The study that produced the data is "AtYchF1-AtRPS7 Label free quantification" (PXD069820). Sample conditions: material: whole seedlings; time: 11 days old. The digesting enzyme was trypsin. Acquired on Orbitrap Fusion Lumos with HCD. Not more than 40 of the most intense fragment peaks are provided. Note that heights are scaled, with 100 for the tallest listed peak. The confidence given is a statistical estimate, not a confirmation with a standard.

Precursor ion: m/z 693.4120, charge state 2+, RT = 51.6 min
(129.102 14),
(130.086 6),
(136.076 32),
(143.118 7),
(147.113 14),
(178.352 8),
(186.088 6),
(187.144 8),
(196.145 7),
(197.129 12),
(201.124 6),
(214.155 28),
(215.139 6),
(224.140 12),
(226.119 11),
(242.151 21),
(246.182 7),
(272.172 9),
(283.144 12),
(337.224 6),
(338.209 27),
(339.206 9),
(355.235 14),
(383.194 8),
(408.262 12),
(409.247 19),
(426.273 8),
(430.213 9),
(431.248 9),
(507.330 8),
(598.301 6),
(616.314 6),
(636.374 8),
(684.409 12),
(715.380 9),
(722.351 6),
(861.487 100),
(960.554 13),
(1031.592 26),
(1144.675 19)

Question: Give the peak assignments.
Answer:
y1 +K 147.113
y2 +V 246.182
y6 636.374
y8 +PQ 861.487
y8^2 431.248
y9 +V 960.554
y10 +A 1031.592
y11 +I 1144.675
b2 +QL 242.151
b3 +I 355.235
b4 +A 426.273
y1-H2O 129.102
y1-NH3 130.086
b2-H2O 224.140
b3-H2O 337.224
b3-NH3 338.209
b4-H2O 408.262
b4-NH3 409.247
b5-H2O 507.330
a2 214.155
parent-H2O^2 684.409
int QG 186.088
int VP 197.129
int PQ 226.119
int PQGFSV 616.314

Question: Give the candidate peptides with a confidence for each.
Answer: QLIAVPQGFSVVK (very high)

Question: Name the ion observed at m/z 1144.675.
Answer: Peak at m/z 1144.675, assigned y11: the last 11 residues (IAVPQGFSVVK), charge 1+.

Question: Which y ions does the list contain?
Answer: y1, y2, y6, y8, y9, y10 and y11.

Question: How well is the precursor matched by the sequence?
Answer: Since the calculated m/z is 693.4112, the error works out to +1.2 ppm.

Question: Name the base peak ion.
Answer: Identity of m/z 861.487: y8 - the last 8 residues (PQGFSVVK), charge 1+.